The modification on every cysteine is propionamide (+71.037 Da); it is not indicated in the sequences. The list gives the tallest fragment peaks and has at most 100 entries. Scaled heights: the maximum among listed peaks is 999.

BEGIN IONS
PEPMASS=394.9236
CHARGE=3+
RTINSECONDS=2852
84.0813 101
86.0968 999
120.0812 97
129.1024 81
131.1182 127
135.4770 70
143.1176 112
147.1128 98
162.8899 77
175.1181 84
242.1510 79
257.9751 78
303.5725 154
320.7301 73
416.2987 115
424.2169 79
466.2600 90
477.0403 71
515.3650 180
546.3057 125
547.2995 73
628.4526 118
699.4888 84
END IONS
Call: LQELALVLRK
Conf.: 99%
Other candidates: none
Modified residues: none | Mass error: -0.5 ppm | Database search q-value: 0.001
Fragment annotation: {"147.11": "y(1)", "416.30": "y(3)", "515.37": "y(4)", "628.45": "y(5)", "699.49": "y(6)", "242.15": "b(2)", "129.10": "y(1)-H2O", "84.08": "imm(K-NH3)", "86.10": "imm(L/I)"}

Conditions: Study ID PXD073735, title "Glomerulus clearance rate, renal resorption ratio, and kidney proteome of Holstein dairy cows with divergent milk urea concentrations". The sample under study is from Bos taurus. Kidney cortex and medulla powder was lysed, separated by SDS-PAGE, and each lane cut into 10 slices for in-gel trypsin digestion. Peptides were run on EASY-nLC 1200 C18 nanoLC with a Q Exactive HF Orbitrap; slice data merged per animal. Sample conditions: strain: German Holstein; material: kidney cortex and medulla; medium: total mixed ration, 15% crude protein. Protease for the digest: trypsin. The mass spectrometer used for acquisition was Q Exactive HF.